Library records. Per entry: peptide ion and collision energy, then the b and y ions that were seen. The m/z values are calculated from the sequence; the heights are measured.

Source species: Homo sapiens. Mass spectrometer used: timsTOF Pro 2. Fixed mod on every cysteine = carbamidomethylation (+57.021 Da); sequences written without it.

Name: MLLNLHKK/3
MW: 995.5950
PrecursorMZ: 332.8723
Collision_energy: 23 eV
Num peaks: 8
275.2078 47 y2+
376.7425 45 y6++
412.2667 50 y3+
433.2845 35 y7++
525.3508 65 y4+
585.3429 14 b5+
639.3937 100 y5+
752.4777 33 y6+

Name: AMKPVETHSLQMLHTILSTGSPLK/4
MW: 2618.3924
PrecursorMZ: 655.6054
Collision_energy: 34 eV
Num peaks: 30
357.2496 58 y3+
444.2816 27 y4+
491.2448 44 b9++
501.3031 43 y5+
577.3324 58 y11++
602.3508 44 y6+
611.8161 32 b11++
633.8745 49 y12++
656.3436 23 b6+
677.3363 51 b12++
689.3828 37 y7+
699.3947 72 y13++
757.3913 42 b7+
802.4669 100 y8+
819.9660 39 y15++
852.9316 28 b15++
863.4820 51 y16++
909.4737 31 b16++
915.5510 23 y9+
932.0115 34 y17++
981.4822 8 b9+
982.5353 37 y18++
1009.5317 23 b18++
1016.5986 56 y10+
1047.0566 56 y19++
1094.5663 29 b10+
1145.1172 17 y21++
1153.6576 23 y11+
1266.7416 15 y12+
1638.9247 18 y15+

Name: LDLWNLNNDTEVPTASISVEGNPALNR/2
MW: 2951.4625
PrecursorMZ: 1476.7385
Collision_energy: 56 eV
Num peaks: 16
289.1619 100 y2+
528.2817 40 b4+
570.3358 65 y5+
642.3246 20 b5+
741.4002 43 y7+
755.4086 63 b6+
869.4516 33 b7+
870.4428 79 y8+
969.5112 61 y9+
1056.5432 71 y10+
1098.5215 58 b9+
1169.6273 29 y11+
1256.6593 40 y12+
1328.6117 22 b11+
1427.6802 66 b12+
1525.7969 71 y15+

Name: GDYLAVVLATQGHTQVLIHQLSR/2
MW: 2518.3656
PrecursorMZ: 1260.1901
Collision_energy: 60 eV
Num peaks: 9
503.2936 100 y4+
619.3086 71 b6+
640.3525 48 y5+
718.3770 85 b7+
753.4366 45 y6+
866.5207 45 y7+
902.4982 73 b9+
1093.6477 27 y9+
1331.7543 25 y11+

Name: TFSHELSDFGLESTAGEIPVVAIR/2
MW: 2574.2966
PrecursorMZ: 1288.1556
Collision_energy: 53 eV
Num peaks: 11
458.3085 63 y4+
473.2143 42 b4+
602.2569 100 b5+
654.4297 68 y6+
896.5564 52 y8+
917.4000 77 b8+
953.5778 71 y9+
1024.6150 47 y10+
1212.6947 64 y12+
1363.6165 38 b12+
1454.8213 8 y14+

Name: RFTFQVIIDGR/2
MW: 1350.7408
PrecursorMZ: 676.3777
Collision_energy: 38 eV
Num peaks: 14
232.1404 47 y2+
460.2514 24 y4+
552.2929 39 b4+
573.3355 23 y5+
672.4039 28 y6+
680.3515 22 b5+
779.4199 16 b6+
800.4625 28 y7+
892.5040 55 b7+
947.5309 35 y8+
1005.5880 26 b8+
1120.6150 100 b9+
1177.6365 19 b10+
1195.6470 22 y10+

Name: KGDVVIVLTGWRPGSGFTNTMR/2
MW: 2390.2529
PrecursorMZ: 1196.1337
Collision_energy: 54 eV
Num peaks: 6
400.2191 58 b4+
407.2071 100 y3+
612.3715 64 b6+
711.4399 46 b7+
824.5240 28 b8+
1067.4939 21 y10+

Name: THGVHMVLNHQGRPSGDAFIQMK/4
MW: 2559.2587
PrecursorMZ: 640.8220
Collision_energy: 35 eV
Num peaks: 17
239.1139 34 b2+
296.1353 61 b3+
495.2529 84 b9++
519.2960 64 y4+
532.2626 44 b5+
653.8323 74 y12++
663.3032 100 b6+
762.3716 57 b7+
786.3910 74 y14++
826.4153 56 b15++
843.4125 55 y15++
947.9581 74 b18++
989.4985 53 b9+
1021.4923 80 b19++
1078.0343 35 b20++
1142.0636 57 b21++
1161.5834 60 y21++

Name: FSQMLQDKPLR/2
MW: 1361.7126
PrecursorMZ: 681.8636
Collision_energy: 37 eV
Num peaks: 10
363.1663 100 b3+
513.3508 59 y4+
607.2908 48 b5+
628.3777 18 y5+
756.4363 80 y6+
869.5203 68 y7+
1000.5608 72 y8+
1075.5240 91 b9+
1128.6194 47 y9+
1215.6514 37 y10+

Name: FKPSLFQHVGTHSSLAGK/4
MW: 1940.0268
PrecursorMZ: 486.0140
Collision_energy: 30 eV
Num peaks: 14
275.1714 92 y3+
350.1928 75 y7++
388.2554 39 y4+
429.2274 100 y9++
460.2554 48 b4+
547.2911 70 y11++
562.3195 58 y6+
699.3784 31 y7+
741.3966 56 y14++
784.9126 54 y15++
800.4261 56 y8+
857.4476 60 y9+
956.5160 46 y10+
1093.5748 28 y11+

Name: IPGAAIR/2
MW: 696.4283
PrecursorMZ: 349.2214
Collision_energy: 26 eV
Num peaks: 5
359.2401 22 y3+
410.2398 22 b5+
430.2773 18 y4+
487.2987 100 y5+
584.3515 42 y6+

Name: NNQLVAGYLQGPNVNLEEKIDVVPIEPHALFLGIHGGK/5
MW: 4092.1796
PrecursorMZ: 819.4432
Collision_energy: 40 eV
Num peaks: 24
341.2057 34 y7++
357.1517 46 b3+
398.2146 17 y4+
470.2358 28 b4+
506.8005 28 y10++
568.3202 15 y6+
569.3042 36 b5+
623.8564 27 y12++
640.3413 26 b6+
681.4042 12 y7+
688.3777 20 y13++
697.3628 26 b7+
744.9197 48 y14++
793.4461 100 y15++
828.4727 30 y8+
842.9803 36 y16++
860.4261 36 b8+
941.5567 24 y9+
950.0280 34 y18++
973.5101 19 b9+
1012.5938 55 y10+
1246.7054 30 y12+
1313.2236 33 y24++
1585.8849 18 y15+